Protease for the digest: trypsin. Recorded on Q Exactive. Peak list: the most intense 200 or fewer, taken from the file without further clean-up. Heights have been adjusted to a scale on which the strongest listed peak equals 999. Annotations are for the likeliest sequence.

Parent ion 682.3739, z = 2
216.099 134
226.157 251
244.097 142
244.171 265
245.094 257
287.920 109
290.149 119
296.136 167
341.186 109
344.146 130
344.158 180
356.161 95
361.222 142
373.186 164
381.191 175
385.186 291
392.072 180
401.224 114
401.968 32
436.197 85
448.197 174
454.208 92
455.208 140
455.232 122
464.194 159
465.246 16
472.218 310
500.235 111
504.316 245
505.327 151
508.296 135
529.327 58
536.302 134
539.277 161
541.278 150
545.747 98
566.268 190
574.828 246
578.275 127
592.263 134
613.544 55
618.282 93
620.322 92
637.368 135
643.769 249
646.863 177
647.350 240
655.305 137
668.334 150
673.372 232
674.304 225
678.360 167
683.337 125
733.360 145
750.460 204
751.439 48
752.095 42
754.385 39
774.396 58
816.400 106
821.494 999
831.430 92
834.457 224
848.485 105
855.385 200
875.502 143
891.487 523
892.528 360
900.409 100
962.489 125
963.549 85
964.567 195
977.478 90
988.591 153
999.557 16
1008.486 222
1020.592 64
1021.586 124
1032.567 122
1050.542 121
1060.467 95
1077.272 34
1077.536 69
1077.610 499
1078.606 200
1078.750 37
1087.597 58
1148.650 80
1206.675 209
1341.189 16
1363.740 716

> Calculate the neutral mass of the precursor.
Take the m/z, subtract 1.00728, multiply what remains by 2, and you get 1362.733 Da.

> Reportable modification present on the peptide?
No, none to report.

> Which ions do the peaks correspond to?
b3 (216.099), y2-H2O (226.157), y2 (244.171), b5 (344.158), b7-H2O (454.208), b7 (472.218), y4 (504.316), y12²⁺ (574.828), y14²⁺ (646.863), precursor-H2O²⁺ (673.372), y6 (750.460), y7 (821.494), y8-NH3 (875.502), y8 (892.528), y10 (1020.592), y11 (1077.610), y11 isotope (1078.606), y12 (1148.650), precursor (1363.740)

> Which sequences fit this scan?
ASGAGGAAAVFFIPK
Assignment confidence: 99%

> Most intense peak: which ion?
At m/z 821.494 the ion is y7, which denotes the last 7 residues (AVFFIPK), charge 1+.

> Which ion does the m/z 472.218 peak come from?
The signal at m/z 472.218 is annotated b7: the first 7 residues (ASGAGGA), charge 1+.

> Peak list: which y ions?
y2, y4, y6, y7, y8, y10, y11, y12 and y14.